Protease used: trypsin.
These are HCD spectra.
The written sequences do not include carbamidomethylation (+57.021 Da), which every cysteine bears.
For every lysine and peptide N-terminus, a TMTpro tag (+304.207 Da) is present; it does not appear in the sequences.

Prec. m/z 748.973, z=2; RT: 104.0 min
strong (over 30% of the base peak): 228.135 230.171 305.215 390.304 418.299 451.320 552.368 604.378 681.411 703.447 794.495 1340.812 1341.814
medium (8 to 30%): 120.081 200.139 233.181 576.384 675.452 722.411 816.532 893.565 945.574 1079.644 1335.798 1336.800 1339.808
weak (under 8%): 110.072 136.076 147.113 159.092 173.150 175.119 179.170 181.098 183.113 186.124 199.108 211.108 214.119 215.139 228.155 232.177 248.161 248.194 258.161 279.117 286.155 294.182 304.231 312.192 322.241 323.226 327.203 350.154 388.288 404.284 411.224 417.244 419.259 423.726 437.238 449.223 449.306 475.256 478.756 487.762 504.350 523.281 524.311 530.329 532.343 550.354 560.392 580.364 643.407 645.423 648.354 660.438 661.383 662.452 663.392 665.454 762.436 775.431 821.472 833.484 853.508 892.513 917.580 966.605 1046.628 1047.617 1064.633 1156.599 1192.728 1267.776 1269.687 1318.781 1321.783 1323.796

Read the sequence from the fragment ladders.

A precursor at m/z 748.973 with charge 2+ means a neutral mass of 1495.931 Da.

The y-ion series, read from the C-terminus, with a start of 19.018 (water plus a proton):
y1 451.320: +432.302 = K(+304.21)
y2 552.368: +101.048 = T
y3 681.411: +129.043 = E
y4 794.495: +113.084 = L/I
y5 893.565: +99.070 = V
y6 1079.644: +186.079 = W
From: last y ion; to: whole peptide (MH+); difference: 417.29 = L/I with the terminal +304.21

Here is the b series, read from the N-terminus and starting from a proton (1.007):
b1 418.299: +417.292 = L/I with the terminal +304.21
b2 604.378: +186.079 = W
b3 703.447: +99.069 = V
b4 816.532: +113.085 = L/I
b5 945.574: +129.042 = E
b6 1046.628: +101.054 = T
From the final b ion to the full peptide (MH+, water subtracted): 432.30 = K(+304.21)

Peptide: LWVLETK | calculated mass: 1495.926 Da. These steps cannot tell L from I.

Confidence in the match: 0.99
Peak annotations: 451.320 is y1 | 552.368 is y2 | 681.411 is y3 | 794.495 is y4 | 893.565 is y5 | 1079.644 is y6 | 418.299 is b1 | 604.378 is b2 | 703.447 is b3 | 816.532 is b4 | 945.574 is b5 | 1046.628 is b6 | 390.304 is a1 | 576.384 is a2 | 675.452 is a3 | 917.580 is a5 | 258.161 is int WV-CO | 286.155 is int WV | 159.092 is W immonium | 305.215 is tag ion